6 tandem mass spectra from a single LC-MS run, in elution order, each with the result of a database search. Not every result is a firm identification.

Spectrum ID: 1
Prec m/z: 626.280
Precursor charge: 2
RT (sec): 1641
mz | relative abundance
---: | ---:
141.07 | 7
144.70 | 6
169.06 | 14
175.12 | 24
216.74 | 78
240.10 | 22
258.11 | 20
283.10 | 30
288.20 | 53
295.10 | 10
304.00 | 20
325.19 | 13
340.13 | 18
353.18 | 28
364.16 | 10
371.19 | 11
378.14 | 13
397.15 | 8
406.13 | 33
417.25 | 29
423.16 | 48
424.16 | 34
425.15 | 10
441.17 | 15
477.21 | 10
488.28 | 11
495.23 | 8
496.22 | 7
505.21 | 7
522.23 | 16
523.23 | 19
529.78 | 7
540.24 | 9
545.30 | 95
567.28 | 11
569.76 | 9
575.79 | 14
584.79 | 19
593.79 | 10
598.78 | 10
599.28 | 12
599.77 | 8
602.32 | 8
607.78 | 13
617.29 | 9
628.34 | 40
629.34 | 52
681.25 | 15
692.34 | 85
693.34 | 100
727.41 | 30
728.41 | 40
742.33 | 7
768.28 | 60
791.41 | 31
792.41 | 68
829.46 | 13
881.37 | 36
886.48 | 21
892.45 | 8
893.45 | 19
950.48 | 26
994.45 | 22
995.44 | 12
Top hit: EQILSSDDC(+57.02)GK, 0.90
Chemical formula: C49H82N14O22S
Calculated mass: 1250.5449 Da
Neutral mass: 1250.545 Da
Assigned peaks: 768.28 -> y(7), 881.37 -> y(8), 353.18 -> b(3)-H2O, 240.10 -> b(2)-H2O, 994.45 -> y(9), 258.11 -> b(2), 681.25 -> y(6), 371.19 -> b(3), 364.16 -> y(3)

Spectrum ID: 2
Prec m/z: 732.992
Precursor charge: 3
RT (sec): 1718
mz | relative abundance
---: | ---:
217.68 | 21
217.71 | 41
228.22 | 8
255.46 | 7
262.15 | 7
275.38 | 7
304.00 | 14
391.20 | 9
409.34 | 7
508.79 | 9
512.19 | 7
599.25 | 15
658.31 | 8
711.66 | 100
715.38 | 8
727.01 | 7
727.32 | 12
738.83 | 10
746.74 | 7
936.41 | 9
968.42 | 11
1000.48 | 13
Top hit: LRGTDDVGADM(+15.99)QEMRDESR, 0.30; alternatively LRGTDDVGADMQEM(+15.99)RDESR, 0.30
The peaks do not settle the modification site.
Neutral mass: 2195.954 Da
Assigned peaks (top candidate): 711.66 -> p-CH4SO+++, 599.25 -> y(9)++, 1000.48 -> b(10), 727.32 -> p-NH3+++, 968.42 -> b(17)++, 391.20 -> y(3), 658.31 -> b(6), 262.15 -> y(2), 727.01 -> p-H2O+++

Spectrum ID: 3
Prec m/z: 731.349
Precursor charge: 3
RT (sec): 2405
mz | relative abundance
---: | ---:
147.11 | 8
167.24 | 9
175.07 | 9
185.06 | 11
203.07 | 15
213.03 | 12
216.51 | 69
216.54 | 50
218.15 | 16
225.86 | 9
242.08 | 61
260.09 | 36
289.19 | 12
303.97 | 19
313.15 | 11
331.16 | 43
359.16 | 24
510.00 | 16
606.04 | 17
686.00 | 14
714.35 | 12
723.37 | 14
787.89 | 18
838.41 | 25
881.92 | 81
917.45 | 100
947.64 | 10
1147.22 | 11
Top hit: DSGVASTEDSSSSHITAASIAAK, 0.90
Chemical formula: C88H146N26O39
Calculated mass: 2191.0240 Da
Neutral mass: 2191.025 Da
Assigned peaks: 917.45 -> y(19)++, 881.92 -> y(18)++, 242.08 -> b(3)-H2O, 331.16 -> a(4), 260.09 -> b(3), 838.41 -> y(17)++, 359.16 -> b(4), 787.89 -> y(16)++, 218.15 -> y(2), 203.07 -> b(2), 723.37 -> y(15)++, 289.19 -> y(3), 714.35 -> y(15)-H2O++, 185.06 -> b(2)-H2O, 175.07 -> a(2), 147.11 -> y(1)

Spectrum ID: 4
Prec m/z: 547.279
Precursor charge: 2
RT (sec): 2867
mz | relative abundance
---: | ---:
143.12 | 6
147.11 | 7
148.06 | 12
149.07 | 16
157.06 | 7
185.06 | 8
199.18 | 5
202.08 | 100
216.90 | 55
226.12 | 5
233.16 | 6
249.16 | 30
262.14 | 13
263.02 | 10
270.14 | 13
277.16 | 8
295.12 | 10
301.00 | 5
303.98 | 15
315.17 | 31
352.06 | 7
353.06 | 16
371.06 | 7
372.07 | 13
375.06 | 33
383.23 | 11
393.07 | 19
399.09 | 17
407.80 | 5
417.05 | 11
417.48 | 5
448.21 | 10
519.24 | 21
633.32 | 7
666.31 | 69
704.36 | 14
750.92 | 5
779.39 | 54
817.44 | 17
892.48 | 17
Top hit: SNIIFAGEDK, 0.99
Chemical formula: C48H76N12O17
Calculated mass: 1092.5451 Da
Neutral mass: 1092.543 Da
Assigned peaks: 202.08 -> b(2), 666.31 -> y(6), 779.39 -> y(7), 315.17 -> b(3), 519.24 -> y(5), 892.48 -> y(8), 262.14 -> y(2), 448.21 -> y(4), 185.06 -> b(2)-NH3, 147.11 -> y(1)

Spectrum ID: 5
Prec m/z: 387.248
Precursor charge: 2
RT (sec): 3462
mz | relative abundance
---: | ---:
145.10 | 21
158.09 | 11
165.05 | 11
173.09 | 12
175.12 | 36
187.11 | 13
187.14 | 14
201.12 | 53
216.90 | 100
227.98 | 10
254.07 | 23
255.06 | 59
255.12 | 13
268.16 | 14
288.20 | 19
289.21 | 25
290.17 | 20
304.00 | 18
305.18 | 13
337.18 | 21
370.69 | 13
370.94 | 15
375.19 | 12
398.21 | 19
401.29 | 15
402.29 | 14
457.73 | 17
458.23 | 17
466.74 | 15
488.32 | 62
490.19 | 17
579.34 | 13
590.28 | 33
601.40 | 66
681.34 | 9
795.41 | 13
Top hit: ATLSLLR, 0.99
Chemical formula: C34H64N10O10
Calculated mass: 772.4807 Da
Neutral mass: 772.481 Da
Assigned peaks: 601.40 -> y(5), 488.32 -> y(4), 175.12 -> y(1), 145.10 -> a(2), 288.20 -> y(2), 401.29 -> y(3), 268.16 -> b(3)-H2O, 173.09 -> b(2), 158.09 -> y(1)-NH3

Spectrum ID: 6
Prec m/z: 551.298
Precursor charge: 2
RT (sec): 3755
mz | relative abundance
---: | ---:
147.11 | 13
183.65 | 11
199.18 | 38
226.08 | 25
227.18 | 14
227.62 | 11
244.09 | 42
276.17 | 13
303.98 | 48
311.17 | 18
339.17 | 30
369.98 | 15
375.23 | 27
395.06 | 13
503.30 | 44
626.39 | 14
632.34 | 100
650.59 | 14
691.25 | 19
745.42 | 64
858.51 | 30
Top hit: ENLLEQVTR, 0.99
Chemical formula: C46H80N14O17
Calculated mass: 1100.5826 Da
Neutral mass: 1100.581 Da
Assigned peaks: 632.34 -> y(5), 745.42 -> y(6), 503.30 -> y(4), 244.09 -> b(2), 199.18 -> int LL-CO, 858.51 -> y(7), 339.17 -> b(3)-H2O, 375.23 -> y(3), 226.08 -> b(2)-H2O, 227.18 -> int LL, 276.17 -> y(2)

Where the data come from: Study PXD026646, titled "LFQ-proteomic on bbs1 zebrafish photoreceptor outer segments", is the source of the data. The biological source of the sample is Danio rerio. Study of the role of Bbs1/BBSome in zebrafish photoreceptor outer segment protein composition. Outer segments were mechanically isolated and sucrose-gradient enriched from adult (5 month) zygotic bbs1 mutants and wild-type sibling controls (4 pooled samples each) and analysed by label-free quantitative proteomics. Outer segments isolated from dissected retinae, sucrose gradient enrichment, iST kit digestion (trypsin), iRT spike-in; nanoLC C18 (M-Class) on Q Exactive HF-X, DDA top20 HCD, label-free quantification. Proteins were subjected to digestion with trypsin. The data were collected using HCD fragmentation.